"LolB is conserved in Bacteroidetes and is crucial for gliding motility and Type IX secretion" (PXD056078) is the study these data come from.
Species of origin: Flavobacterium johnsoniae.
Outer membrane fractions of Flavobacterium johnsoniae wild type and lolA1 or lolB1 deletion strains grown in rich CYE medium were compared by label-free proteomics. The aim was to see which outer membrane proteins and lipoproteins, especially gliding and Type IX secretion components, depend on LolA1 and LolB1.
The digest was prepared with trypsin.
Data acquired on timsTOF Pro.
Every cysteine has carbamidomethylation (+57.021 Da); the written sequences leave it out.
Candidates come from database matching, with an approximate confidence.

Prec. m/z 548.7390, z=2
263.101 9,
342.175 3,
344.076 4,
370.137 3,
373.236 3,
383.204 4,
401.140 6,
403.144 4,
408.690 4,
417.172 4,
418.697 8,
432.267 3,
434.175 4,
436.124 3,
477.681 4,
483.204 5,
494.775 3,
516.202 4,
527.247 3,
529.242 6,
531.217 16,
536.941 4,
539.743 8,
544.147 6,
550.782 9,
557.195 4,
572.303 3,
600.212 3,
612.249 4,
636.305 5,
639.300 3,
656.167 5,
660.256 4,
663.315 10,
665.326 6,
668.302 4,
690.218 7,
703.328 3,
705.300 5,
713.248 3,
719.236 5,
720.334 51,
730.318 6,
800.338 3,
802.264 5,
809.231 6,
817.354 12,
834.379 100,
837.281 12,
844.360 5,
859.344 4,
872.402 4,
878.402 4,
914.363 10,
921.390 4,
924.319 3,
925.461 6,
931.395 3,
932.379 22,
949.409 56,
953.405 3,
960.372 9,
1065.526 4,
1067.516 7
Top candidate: FDNGNCEIK
How sure: 0.99
Modified residues: only the fixed ones
Elemental formula: C45H69N13O17S
Theoretical neutral mass: 1095.4655 Da
Precursor error: -1.9 ppm
Matched intensity: 56%
Bonds covered: 5 of 8
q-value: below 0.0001
Species: Flavobacterium johnsoniae
Neutral mass: 1095.463 Da
Residues the ladder does not order: N5-E7, I8-K9
Interpreted peaks:
834.38,y7
949.41,y8
720.33,y6
932.38,y8-NH3
817.35,y7-NH3
837.28,b7
663.32,y5
263.10,b2
539.74,p-H2O 2+
690.22,b6-H2O
401.14,int. DNGN
408.69,y7-H2O 2+
434.18,b4
931.40,y8-H2O